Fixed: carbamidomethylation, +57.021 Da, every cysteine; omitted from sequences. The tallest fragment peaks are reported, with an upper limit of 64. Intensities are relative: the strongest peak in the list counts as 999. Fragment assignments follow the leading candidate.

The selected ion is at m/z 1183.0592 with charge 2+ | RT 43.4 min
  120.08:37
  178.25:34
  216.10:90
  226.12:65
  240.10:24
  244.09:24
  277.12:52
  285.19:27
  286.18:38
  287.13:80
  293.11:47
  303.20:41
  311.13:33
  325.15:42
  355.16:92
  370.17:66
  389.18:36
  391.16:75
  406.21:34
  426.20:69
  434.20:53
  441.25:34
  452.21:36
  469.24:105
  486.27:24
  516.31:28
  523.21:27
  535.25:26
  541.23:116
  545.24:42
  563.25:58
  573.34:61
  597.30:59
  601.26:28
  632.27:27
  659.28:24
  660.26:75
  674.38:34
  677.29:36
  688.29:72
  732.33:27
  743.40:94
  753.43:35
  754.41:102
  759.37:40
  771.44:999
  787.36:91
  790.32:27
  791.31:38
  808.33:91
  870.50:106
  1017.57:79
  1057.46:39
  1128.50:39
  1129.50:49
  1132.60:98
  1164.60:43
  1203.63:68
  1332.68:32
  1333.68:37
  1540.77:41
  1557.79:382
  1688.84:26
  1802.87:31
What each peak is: nothing assigned
Best hit: unidentified

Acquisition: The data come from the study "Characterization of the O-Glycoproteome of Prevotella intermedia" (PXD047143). Sample from Prevotella intermedia ATCC 25611 = DSM 20706. Proteolysis: trypsin. Instrument | Orbitrap Fusion Lumos.